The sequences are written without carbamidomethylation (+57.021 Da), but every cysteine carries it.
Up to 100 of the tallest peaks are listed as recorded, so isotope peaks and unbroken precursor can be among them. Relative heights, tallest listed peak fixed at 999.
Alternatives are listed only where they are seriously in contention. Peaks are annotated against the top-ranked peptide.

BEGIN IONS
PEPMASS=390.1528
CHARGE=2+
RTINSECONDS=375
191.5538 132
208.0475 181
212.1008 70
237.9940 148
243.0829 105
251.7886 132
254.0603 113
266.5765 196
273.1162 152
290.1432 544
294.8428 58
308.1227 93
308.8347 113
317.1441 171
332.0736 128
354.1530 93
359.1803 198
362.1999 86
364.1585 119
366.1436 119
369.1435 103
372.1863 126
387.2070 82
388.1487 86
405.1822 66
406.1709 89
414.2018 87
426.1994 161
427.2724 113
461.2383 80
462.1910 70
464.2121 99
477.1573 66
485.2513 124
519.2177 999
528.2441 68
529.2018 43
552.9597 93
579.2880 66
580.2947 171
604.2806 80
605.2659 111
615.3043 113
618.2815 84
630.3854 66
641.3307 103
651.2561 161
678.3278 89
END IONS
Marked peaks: 290.1432 = y2; 462.1910 = y4; 519.2177 = y5; 273.1162 = y2-NH3; 388.1487 = y3-NH3; 243.0829 = b2-H2O
Sequence: EMGGDDR
Confidence in the match: fairly confident
Modified residues: none
Chemical formula: C28H46N10O14S
Theoretical neutral mass: 778.2916 Da
Precursor error: -0.7 ppm
Bond coverage: 3 of 6
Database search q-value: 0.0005
From protein: Fumarylpyruvate hydrolase (CCNA_03682, A0A0H3CE09)
Organism: Caulobacter vibrioides
Precursor neutral mass: 778.291 Da
Order taken from the database: E1-M2, G4-D5, D6-R7

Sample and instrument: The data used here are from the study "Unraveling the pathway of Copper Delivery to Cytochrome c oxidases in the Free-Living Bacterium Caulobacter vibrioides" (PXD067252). The sample comes from Caulobacter vibrioides NA1000. Sample details: strain: NA1000; material: whole cells. Proteins were subjected to digestion with trypsin. The spectra were recorded on timsTOF Pro.